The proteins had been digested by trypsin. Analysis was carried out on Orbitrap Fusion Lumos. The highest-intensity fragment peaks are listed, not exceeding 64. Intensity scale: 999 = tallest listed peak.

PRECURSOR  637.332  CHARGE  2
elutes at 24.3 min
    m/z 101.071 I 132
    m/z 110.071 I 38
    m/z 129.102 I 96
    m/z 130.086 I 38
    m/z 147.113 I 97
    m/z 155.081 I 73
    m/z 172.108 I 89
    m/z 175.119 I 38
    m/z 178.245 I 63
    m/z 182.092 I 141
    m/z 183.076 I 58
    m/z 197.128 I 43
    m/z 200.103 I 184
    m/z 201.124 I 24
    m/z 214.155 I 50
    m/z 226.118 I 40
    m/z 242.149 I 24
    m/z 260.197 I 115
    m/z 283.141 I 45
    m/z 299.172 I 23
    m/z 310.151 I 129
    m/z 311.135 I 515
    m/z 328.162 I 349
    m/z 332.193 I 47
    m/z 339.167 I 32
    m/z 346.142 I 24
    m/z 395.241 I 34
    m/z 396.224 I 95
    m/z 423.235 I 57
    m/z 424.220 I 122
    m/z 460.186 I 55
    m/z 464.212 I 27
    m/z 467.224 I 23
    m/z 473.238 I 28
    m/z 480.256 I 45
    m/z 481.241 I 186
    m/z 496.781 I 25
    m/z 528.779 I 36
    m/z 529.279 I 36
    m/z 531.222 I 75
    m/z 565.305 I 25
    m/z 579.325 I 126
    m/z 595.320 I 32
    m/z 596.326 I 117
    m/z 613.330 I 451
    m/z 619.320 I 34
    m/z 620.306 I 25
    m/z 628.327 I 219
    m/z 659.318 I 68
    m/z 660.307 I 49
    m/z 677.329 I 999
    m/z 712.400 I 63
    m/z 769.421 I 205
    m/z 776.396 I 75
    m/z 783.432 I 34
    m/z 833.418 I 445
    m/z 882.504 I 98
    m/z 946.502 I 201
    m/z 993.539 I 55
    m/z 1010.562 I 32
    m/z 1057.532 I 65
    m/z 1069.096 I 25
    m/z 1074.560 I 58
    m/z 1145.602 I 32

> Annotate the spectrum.
147.113	y1+
332.193	y3+
677.329	y6+
339.167	y6++
776.396	y7+
833.418	y8+
946.502	y9+
1074.560	y10+
1145.602	y11+
200.103	b2+
328.162	b3+
129.102	y1-H2O+
130.086	y1-NH3+
201.124	y2-NH3+
613.330	y6-CH4SO+
659.318	y6-H2O+
660.307	y6-NH3+
712.400	y7-CH4SO+
769.421	y8-CH4SO+
882.504	y9-CH4SO+
1010.562	y10-CH4SO+
1057.532	y10-NH3+
528.779	y10-H2O++
182.092	b2-H2O+
183.076	b2-NH3+
310.151	b3-H2O+
311.135	b3-NH3+
423.235	b4-H2O+
424.220	b4-NH3+
480.256	b5-H2O+
481.241	b5-NH3+
579.325	b6-H2O+
101.071	a1+
172.108	a2+
628.327	prec-H2O++
197.128	internal VP
214.155	internal QI-CO
242.149	internal QI
299.172	internal QIG
346.142	internal PTM(ox)
460.186	internal PTM(ox)N
531.222	internal PTM(ox)NA
529.279	y10-H2O++ isotope

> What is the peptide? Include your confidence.
1) QAQIGVPTM(ox)NAK 99%

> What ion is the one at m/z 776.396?
m/z: 776.396 | Ion: y7+ | Description: the last 7 residues (VPTMNAK), charge 1+

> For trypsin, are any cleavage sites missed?
None present.

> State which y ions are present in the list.
y1, y3, y6, y7, y8, y9, y10 and y11.

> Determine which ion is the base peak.
m/z 677.329 represents y6+, namely the last 6 residues (PTMNAK), charge 1+.